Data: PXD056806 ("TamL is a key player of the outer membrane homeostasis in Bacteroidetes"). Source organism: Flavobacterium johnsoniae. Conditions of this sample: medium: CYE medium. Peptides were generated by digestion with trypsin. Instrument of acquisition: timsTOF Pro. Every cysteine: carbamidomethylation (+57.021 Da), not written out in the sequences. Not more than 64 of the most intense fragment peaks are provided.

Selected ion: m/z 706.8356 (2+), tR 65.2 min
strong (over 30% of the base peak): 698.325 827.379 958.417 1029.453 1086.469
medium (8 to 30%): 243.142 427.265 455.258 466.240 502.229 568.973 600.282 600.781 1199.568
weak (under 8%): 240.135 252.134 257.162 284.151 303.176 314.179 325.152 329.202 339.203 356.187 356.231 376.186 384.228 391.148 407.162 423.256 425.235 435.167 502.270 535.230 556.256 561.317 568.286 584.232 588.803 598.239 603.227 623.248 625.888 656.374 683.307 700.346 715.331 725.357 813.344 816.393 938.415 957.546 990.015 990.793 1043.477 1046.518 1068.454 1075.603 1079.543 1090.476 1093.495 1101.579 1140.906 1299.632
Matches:
  GGVLGAMETMYQR | 0.99
Mods: none | Chemical formula: C59H97N17O19S2 | Mass error: -1.5 ppm | Intensity explained: 62% | Bonds covered: 9 of 12 | Observed mass: 1411.657 Da | Order taken from the database: G1-V3, Q12-R13
Assignments: y2 303.176, y3 466.240, y5 698.325, y6 827.379, y7 958.417, y8 1029.453, y9 1086.469, y10 1199.568, y10(2+) 600.282, b5 384.228, b6 455.258, b8 715.331, b9 816.393, y9-H2O 1068.454, y9-NH3(2+) 535.230, b7-H2O 568.286, a5 356.231, a6 427.265, y10(2+) M+1 600.781